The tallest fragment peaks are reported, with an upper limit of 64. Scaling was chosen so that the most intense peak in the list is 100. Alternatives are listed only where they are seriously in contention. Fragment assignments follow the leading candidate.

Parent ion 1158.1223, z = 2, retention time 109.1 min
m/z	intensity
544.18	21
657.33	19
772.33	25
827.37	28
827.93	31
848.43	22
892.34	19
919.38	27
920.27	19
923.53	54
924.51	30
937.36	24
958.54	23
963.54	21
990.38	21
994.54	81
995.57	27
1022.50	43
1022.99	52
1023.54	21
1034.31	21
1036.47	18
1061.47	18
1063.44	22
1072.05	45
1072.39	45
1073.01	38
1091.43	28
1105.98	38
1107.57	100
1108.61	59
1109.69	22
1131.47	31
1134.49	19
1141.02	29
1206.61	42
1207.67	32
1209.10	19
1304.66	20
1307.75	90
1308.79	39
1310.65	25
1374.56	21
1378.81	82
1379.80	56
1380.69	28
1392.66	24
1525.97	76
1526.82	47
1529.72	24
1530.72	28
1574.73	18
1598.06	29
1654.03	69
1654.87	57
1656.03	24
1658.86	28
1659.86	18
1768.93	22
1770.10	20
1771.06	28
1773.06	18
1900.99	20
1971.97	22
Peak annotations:
- y7, 657.33
- y9 +HE, 923.53
- y10 +A, 994.54
- y12 +VL, 1206.61
- y13 +T, 1307.75
- y14 +A, 1378.81
- y15 +F, 1525.97
- y17 +GA, 1654.03
- y17++, 827.93
- y18 +N(+0.98), 1768.93
- y19++ +F, 958.54
- y21++ +GA, 1022.99
- y22++ +V, 1072.05
- b10, 937.36
- b15, 1392.66
- b16 +H, 1529.72
- b17 +E, 1658.86
- b9-H2O, 772.33
- b10-H2O, 919.38
- b11-H2O, 990.38
- b12-H2O, 1091.43
- b14-NH3, 1304.66
- y11 or y23++, 1107.57
- b10-H2O iso1, 920.27
- y9 iso1, 924.51
- y10 iso1, 995.57
- y12 iso1, 1207.67
- y13 iso1, 1308.79
- y14 iso1, 1379.80
- y15 iso1, 1526.82
- b16 iso1, 1530.72
- y17 iso1, 1654.87
- b17 iso1, 1659.86
- y18 iso1, 1770.10
Match: TAVGAFN(+0.98)GAFATVLAHELGAAVVK
Probability: 90%
Mods: deamidation on N7
Formula: C106H167N27O31
Intensity explained: 64%
Bonds covered: 13 of 23
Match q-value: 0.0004
Neutral mass: 2314.230 Da
Order not fixed by the main ion series: T1-A2, G4-A5, G8-A9, V13-L14, L18-K24

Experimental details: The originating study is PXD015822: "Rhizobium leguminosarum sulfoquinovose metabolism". Species: Rhizobium cf. leguminosarum. Sample conditions: material: whole cell lysate; treatment: sulfoquinovose. For digestion, trypsin was used. Fragment spectra were generated by CID and measured on LTQ Orbitrap Elite. Fragment masses are of low resolution, good to about 0.5 m/z.